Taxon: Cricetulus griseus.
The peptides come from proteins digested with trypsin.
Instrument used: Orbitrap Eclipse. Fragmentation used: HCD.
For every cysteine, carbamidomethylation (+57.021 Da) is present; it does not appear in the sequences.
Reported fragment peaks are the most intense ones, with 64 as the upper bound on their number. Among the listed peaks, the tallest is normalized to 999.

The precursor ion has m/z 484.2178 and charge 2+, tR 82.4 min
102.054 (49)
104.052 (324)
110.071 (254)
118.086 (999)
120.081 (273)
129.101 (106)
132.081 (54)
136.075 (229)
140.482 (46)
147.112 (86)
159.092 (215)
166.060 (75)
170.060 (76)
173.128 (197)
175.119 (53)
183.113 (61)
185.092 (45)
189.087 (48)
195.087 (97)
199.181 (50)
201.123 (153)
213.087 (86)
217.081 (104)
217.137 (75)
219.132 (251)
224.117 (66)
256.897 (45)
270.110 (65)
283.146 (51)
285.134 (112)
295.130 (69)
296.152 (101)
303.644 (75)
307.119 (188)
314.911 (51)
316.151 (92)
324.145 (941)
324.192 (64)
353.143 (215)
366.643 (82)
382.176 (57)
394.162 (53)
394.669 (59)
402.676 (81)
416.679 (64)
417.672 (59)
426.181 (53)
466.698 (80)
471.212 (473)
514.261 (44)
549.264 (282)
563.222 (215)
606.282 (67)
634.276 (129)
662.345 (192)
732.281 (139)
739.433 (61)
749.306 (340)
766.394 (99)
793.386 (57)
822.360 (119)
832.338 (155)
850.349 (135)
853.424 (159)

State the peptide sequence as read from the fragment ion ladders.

Taking the precursor at m/z 484.2178 with its charge of 2+, we get a neutral mass of 966.421 Da.

b ions read from the N-terminal end; the starting point is a proton (1.007):
b2 324.145: +323.138 = possibly H + W
b3 471.212: +147.067 = F
b4 634.276: +163.064 = Y
b5 749.306: +115.030 = D
b6 850.349: +101.043 = T
End of the b ladder to MH+ - H2O: 99.07 = V

Partial sequence: [gap 323.138]FYDTV.

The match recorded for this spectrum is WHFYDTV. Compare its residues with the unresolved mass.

The gap of 323.138 is WH, calculated 323.138.
Whole peptide: calculated 966.424 Da, measured 966.421.

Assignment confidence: 95%
Matched peaks: H immonium = 110.071 | y1 = 118.086 | F immonium = 120.081 | Y immonium = 136.075 | W immonium = 159.092 | DT-28 internal = 189.087 | y2-18 = 201.123 | DT internal = 217.081 | y2 = 219.132 | HF internal = 285.134 | a2 = 296.152 | y3-18 = 316.151 | b2 = 324.145 | y6-18^2+ = 382.176 | b3 = 471.212 | HFYD internal = 563.222 | a4 = 606.282 | b4 = 634.276 | b5 = 749.306 | a6 = 822.360 | b6-18 = 832.338 | b6 = 850.349